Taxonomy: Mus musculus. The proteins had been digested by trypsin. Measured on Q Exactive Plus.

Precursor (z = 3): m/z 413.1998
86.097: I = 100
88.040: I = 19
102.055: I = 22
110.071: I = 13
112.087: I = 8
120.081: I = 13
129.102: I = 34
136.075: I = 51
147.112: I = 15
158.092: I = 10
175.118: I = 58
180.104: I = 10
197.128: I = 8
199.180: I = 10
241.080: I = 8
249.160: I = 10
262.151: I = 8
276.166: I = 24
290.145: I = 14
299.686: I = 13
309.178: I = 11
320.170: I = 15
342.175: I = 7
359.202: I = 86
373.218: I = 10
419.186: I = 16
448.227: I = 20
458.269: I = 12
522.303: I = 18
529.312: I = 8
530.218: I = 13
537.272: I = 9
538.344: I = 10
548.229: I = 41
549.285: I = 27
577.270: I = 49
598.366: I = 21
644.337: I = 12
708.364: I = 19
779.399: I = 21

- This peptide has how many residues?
  Residues: 9.

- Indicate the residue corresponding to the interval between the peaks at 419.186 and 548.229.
  That is a gap of 129.043, so it matches glutamate (E) (residue mass 129.043).

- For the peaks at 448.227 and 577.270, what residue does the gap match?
  The difference is 129.043, which corresponds to glutamate (E), residue mass 129.043.

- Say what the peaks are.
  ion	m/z
imm(L/I)	86.097
imm(D)	88.040
imm(E)	102.055
imm(R-17)	112.087
imm(Y)	136.075
y1-17	158.092
y1	175.118
y2	290.145
b2	320.170
y3	419.186
b3	448.227
y4-18	530.218
y4	548.229
b4	577.270

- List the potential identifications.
  #1 RYQEIEEDR (99%)
Another precursor seems to contribute: KPAPGAADAVPSR (3+, m/z 412.89): y2 262.151, y3 359.202, y4 458.269, b6 522.303, y6 644.337, b8 708.364, b9 779.399